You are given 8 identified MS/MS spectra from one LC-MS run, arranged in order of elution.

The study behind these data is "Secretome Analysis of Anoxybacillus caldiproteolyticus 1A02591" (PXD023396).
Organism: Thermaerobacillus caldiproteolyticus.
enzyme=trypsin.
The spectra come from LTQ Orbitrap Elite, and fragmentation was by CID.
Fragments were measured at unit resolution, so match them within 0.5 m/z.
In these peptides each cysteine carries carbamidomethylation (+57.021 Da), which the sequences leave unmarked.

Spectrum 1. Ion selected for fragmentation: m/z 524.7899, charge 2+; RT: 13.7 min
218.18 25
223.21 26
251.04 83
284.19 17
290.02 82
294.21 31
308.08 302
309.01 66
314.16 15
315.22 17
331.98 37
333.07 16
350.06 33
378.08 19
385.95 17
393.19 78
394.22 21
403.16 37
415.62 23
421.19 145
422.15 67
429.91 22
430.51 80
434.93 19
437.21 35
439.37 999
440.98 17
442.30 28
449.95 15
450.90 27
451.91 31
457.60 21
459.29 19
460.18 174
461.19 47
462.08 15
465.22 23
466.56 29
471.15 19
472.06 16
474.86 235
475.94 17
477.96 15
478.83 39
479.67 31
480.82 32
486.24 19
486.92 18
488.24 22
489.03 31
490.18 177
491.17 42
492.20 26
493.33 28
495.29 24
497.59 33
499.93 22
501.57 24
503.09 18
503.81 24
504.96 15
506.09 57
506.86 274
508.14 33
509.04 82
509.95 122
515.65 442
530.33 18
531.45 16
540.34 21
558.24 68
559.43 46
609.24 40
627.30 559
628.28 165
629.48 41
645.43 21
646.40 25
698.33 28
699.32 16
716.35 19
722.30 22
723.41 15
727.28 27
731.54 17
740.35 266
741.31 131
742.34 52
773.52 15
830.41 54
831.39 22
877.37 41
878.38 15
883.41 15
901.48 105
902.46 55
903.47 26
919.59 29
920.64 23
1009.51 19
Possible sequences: {"VAHLHSANAK as its M+1 isotope": "high, 99%"}
Cleavages seen: 8 of 9
Annotation: y2 at 218.18, b3-H2O at 290.02, b3 at 308.08, a4 at 393.19, b4 at 421.19, y8++ at 439.37, y9++ at 474.86, y5 at 490.18, y5 iso1 at 491.17, prec-H2O++ at 515.65, b5-H2O at 540.34, b5 at 558.24, y6-H2O at 609.24, y6 at 627.30, y6 iso1 at 628.28, b6 at 645.43, b7-H2O at 698.33, b7-H2O iso1 at 699.32, y7-H2O at 722.30, y7 at 740.35, y7 iso1 at 741.31, b8 at 830.41, b8 iso1 at 831.39, y8 at 877.37, y8 iso1 at 878.38, b9 at 901.48, b9 iso1 at 902.46

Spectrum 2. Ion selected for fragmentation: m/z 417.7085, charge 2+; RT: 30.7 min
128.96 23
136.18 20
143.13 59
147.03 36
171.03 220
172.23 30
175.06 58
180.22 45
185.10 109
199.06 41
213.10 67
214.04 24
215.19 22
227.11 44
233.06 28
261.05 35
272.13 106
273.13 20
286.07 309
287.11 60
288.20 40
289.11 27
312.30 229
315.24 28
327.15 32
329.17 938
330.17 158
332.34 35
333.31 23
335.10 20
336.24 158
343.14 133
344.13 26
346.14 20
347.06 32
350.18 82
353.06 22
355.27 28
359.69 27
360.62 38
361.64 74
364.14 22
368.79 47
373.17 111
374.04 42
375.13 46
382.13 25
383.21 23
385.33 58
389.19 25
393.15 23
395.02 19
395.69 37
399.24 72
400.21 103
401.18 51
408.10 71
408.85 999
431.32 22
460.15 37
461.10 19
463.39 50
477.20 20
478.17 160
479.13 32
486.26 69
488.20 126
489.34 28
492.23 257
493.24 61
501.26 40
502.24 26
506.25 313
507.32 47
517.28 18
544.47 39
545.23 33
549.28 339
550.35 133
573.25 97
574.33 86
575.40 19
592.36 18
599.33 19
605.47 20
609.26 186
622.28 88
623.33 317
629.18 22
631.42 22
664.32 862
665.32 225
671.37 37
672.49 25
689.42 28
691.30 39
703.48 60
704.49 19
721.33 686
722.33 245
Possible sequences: {"LGN(+0.98)GYGPR": "high, 99%"}
Precursor error: -0.9 ppm; Cleavages seen: 7 of 7
Annotation: a2 at 143.13, b2 at 171.03, y1 at 175.06, y2 at 272.13, b3 at 286.07, y3 at 329.17, b4 at 343.14, prec-H2O++ at 408.85, a5 at 478.17, b5-H2O at 488.20, b5-H2O iso1 at 489.34, y4 at 492.23, y4 iso1 at 493.24, b5 at 506.25, b5 iso1 at 507.32, y5 at 549.28, y5 iso1 at 550.35, y6 at 664.32, y6 iso1 at 665.32, y7 at 721.33, y7 iso1 at 722.33

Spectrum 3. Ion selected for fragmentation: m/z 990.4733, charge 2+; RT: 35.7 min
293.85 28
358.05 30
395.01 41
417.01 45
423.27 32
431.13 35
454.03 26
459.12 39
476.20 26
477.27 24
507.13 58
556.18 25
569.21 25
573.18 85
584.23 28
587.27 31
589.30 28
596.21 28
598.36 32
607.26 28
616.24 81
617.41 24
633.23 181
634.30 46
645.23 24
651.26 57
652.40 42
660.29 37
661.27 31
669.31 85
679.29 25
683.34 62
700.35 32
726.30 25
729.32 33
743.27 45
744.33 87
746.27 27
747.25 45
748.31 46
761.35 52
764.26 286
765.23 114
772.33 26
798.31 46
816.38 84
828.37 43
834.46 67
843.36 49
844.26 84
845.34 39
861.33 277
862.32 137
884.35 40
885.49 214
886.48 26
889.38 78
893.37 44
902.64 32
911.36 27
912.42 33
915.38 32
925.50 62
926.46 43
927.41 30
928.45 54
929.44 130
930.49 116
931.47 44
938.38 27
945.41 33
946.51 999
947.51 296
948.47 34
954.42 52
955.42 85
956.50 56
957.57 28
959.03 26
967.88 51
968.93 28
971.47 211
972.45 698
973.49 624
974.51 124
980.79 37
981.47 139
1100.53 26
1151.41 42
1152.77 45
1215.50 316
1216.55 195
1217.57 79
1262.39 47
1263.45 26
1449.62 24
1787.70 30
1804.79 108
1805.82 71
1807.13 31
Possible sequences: {"MRELAVQSANDTNTSADR as its M+1 isotope": "fairly high, 90%"}
Cleavages seen: 8 of 17
Annotation: b3 at 417.01, y4-NH3 at 431.13, a5 at 573.18, b5-NH3 at 584.23, y6-H2O at 645.23, b6-NH3 at 683.34, b6 at 700.35, y7-H2O at 746.27, y7-NH3 at 747.25, y7 at 764.26, y7 iso1 at 765.23, b7 at 828.37, y8-H2O at 861.33, b8 at 915.38, b10 at 1100.53, y11 at 1151.41, b11 at 1215.50, b11 iso1 at 1216.55, y12-NH3 at 1262.39, y12-NH3 iso1 at 1263.45, y14 at 1449.62, b17-NH3 at 1787.70, b17 at 1804.79, b17 iso1 at 1805.82

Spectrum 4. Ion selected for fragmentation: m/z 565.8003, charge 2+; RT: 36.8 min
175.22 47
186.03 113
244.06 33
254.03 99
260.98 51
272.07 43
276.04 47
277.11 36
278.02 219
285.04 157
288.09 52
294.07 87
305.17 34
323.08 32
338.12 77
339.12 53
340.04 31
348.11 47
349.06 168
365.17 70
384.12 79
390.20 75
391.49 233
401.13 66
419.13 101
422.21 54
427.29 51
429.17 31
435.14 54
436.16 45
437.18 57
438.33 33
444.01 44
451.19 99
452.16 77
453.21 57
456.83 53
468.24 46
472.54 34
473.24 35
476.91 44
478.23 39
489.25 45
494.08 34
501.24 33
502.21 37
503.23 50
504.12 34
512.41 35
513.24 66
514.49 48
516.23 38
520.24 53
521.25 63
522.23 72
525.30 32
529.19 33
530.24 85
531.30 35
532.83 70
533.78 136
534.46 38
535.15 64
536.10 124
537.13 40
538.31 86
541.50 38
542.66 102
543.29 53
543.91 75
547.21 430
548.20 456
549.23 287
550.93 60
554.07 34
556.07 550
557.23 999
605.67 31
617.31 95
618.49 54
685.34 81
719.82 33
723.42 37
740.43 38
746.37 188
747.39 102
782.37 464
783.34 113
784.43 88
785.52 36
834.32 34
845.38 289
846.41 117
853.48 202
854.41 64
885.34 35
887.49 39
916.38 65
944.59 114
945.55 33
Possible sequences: {"GQVVENLNTR as its M+1 isotope": "fairly high, 90%"}
Cleavages seen: 8 of 9
Annotation: y1 at 175.22, b2 at 186.03, y2 at 276.04, b3 at 285.04, b4 at 384.12, y3 at 390.20, y4 at 503.23, b5 at 513.24, prec-H2O++ at 556.07, prec-NH3++ at 557.23, y5 at 617.31, b7-NH3 at 723.42, b7 at 740.43, y6 at 746.37, y6 iso1 at 747.39, y7 at 845.38, y7 iso1 at 846.41, y8 at 944.59, y8 iso1 at 945.55

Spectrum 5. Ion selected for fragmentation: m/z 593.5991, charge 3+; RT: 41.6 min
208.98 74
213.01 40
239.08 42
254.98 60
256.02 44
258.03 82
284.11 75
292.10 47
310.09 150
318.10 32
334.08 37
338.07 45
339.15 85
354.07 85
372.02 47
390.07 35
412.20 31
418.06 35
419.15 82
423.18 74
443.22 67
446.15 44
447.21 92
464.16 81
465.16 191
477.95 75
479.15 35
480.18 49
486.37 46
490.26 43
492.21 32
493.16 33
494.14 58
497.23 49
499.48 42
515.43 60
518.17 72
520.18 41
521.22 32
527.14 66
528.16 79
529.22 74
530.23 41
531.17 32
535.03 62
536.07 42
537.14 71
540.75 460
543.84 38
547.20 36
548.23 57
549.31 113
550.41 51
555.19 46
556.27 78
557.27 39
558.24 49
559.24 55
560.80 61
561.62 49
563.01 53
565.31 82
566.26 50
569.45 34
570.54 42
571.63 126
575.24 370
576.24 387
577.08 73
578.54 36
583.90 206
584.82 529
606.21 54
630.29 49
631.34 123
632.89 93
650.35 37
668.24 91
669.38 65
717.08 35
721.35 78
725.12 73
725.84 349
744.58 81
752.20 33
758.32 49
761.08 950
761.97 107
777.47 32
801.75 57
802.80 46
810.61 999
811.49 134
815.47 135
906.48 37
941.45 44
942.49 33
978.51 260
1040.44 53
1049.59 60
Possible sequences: {"SAVANAEHNYDMDVNK as its M+1 isotope": "high, 99%"}
Cleavages seen: 6 of 15
Annotation: b3 at 258.03, b5 at 443.22, y14+++ at 540.75, y5 at 606.21, y10++ at 632.89, y11++ at 668.24, y6 at 721.35, y13++ at 761.08, y14++ at 810.61

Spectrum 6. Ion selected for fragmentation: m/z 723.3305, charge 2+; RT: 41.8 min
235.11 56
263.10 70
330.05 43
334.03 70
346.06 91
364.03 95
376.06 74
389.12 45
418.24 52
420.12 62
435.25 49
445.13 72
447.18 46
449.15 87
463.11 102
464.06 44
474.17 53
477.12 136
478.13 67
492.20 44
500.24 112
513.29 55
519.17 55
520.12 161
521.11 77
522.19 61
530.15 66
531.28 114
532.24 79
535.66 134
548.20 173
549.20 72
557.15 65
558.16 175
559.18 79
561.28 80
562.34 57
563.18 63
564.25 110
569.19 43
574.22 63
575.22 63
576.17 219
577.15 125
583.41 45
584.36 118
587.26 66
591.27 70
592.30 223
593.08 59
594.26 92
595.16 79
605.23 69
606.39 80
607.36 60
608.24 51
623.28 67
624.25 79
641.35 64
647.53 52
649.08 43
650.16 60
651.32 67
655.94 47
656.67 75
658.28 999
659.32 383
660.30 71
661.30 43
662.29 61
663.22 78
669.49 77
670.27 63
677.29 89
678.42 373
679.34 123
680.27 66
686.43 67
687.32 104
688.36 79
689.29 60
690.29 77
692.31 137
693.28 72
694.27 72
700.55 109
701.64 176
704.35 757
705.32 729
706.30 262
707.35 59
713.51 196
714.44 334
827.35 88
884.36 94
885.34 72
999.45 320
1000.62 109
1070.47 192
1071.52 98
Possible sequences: {"MMIAN(+0.98)GHESEAVR": "high, 99%"}
Precursor error: +1.8 ppm; Cleavages seen: 9 of 12
Annotation: a2 at 235.11, b2 at 263.10, b3 at 376.06, b4 at 447.18, y4 at 474.17, y9++ at 500.24, y10++ at 535.66, y5 at 561.28, y11++ at 592.30, y12++ at 658.28, y6 at 690.29, prec-H2O++ at 714.44, y7 at 827.35, y8 at 884.36, y9 at 999.45, y9 iso1 at 1000.62, y10 at 1070.47, y10 iso1 at 1071.52

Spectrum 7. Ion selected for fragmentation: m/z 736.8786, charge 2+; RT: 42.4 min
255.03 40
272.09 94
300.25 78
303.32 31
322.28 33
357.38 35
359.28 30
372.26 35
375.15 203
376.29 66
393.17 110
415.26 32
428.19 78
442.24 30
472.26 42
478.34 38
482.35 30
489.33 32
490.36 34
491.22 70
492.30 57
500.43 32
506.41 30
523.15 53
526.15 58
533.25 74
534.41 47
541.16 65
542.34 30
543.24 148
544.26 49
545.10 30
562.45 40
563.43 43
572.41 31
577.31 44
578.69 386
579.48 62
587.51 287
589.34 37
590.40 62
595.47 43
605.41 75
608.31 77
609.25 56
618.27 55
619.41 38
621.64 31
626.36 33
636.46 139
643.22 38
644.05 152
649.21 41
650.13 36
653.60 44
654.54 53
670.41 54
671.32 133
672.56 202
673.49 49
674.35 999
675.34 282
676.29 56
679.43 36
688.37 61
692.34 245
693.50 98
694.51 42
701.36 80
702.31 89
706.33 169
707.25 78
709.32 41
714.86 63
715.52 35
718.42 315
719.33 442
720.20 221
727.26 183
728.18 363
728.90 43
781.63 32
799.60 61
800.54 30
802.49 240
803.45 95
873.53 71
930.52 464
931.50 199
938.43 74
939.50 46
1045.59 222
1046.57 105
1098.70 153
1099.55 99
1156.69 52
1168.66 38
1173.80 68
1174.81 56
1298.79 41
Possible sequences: {"WLQN(+0.98)GAKPSDTVR": "high, 99%"}
Precursor error: +0.5 ppm; Cleavages seen: 11 of 12
Annotation: a2 at 272.09, b2 at 300.25, y3 at 375.15, y3 iso1 at 376.29, b3 at 428.19, y4-H2O at 472.26, y4 at 490.36, b4-NH3 at 526.15, b4 at 543.24, b4 iso1 at 544.26, y5 at 577.31, y11++ at 587.51, y12++ at 644.05, b6 at 671.32, y6 at 674.35, y6 iso1 at 675.34, prec-H2O++ at 728.18, y7 at 802.49, y7 iso1 at 803.45, y8 at 873.53, y9 at 930.52, y9 iso1 at 931.50, y10 at 1045.59, y10 iso1 at 1046.57, b12 at 1298.79

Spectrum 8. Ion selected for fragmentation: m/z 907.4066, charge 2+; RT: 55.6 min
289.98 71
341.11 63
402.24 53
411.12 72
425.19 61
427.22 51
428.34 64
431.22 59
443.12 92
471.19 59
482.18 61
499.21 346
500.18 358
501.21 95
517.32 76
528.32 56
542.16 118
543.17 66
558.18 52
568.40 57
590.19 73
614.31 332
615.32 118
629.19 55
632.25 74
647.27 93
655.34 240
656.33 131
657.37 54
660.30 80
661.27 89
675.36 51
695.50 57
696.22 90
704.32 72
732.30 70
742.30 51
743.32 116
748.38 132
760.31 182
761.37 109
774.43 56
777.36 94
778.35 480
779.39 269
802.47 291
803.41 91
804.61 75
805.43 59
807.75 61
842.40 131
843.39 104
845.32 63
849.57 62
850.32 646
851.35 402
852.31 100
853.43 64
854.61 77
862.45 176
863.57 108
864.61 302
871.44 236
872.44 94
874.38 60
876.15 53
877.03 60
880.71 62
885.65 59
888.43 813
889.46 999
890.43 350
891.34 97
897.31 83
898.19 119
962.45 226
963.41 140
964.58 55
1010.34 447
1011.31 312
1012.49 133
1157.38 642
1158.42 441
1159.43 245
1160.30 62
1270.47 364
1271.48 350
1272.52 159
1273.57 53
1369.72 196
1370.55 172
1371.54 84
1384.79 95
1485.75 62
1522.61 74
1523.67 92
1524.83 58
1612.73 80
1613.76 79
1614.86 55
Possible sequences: {"AKGADVIFCPSCTDDR as its M+2 isotope": "high, 99%"}
Cleavages seen: 8 of 15
Annotation: y2 at 289.98, b5-H2O at 425.19, b5 at 443.12, b6 at 542.16, b7 at 655.34, b7 iso1 at 656.33, a8 at 774.43, y13++ at 778.35, b8 at 802.47, b8 iso1 at 803.41, y7 at 850.32, y7 iso1 at 851.35, prec-H2O++ at 897.31, b9 at 962.45, b9 iso1 at 963.41, y8 at 1010.34, y8 iso1 at 1011.31, y9 at 1157.38, y9 iso1 at 1158.42, y10 at 1270.47, y10 iso1 at 1271.48, b14 at 1522.61, y14 at 1612.73, y14 iso1 at 1613.76